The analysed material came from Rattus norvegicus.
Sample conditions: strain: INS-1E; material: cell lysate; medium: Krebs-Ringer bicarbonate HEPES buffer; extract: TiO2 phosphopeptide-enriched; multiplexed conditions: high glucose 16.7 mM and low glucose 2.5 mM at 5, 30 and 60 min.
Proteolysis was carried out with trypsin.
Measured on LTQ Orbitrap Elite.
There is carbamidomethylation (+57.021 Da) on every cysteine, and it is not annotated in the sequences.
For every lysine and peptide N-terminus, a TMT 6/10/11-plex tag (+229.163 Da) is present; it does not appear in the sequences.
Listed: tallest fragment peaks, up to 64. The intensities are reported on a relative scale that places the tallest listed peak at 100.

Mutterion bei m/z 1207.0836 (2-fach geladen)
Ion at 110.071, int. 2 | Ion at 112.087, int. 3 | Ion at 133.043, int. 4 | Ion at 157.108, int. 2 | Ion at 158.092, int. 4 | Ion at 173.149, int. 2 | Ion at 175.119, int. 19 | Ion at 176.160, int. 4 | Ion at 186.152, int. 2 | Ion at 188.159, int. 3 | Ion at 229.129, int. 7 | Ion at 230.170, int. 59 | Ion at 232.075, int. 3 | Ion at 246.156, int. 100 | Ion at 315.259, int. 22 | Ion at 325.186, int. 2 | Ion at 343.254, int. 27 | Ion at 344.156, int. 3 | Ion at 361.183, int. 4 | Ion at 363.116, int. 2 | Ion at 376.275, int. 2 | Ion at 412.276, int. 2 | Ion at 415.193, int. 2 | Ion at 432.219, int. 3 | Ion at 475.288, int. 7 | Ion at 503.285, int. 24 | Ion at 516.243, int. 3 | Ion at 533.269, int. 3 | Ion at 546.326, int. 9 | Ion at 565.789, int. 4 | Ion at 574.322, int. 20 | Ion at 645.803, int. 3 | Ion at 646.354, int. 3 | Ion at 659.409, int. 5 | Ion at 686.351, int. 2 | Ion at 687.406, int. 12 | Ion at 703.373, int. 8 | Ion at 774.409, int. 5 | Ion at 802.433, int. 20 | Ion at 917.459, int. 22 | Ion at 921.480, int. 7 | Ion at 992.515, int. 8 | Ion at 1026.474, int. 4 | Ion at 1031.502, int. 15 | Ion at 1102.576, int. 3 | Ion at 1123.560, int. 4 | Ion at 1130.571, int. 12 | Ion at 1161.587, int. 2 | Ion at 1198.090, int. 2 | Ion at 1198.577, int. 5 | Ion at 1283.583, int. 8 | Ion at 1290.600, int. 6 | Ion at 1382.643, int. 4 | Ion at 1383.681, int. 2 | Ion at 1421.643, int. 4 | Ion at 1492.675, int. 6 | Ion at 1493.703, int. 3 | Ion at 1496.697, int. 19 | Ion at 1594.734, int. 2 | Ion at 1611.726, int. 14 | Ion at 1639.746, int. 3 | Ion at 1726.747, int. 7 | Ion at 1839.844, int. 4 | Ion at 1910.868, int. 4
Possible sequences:
- ICALDDNVCMAFAGLTADAR | 99%
Elemental formula: C98[13C]4H166N27[15N]O33S3
Precursor mass error: +3.6 ppm
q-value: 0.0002
Precursor neutral mass: 2412.153 Da
Ions assigned: {"246.156": "y2", "230.170": "whole tag", "343.254": "b1", "503.285": "b2", "315.259": "a1", "917.459": "b6", "574.322": "b3", "802.433": "b5", "1496.697": "y14", "175.119": "y1", "1031.502": "b7", "1611.726": "y15", "687.406": "b4", "1130.571": "b8", "546.326": "a3", "703.373": "y7", "1283.583": "y12", "992.515": "y10", "1726.747": "y16", "921.480": "y9", "475.288": "a2", "229.129": "y2-NH3", "1290.600": "b9", "1492.675": "b11", "774.409": "y8", "659.409": "a4", "1421.643": "b10", "158.092": "y1-NH3", "361.183": "y3", "1382.643": "y13", "1123.560": "y11", "133.043": "imm. C(cam)", "1910.868": "y18", "1839.844": "y17", "1102.576": "a8", "344.156": "y3-NH3", "432.219": "y4", "646.354": "y6", "1639.746": "b12", "533.269": "y5", "516.243": "y5-NH3", "112.087": "imm. R-NH3", "232.075": "internal CA", "157.108": "y1-H2O", "686.351": "y7-NH3", "415.193": "y4-NH3", "363.116": "internal CMA"}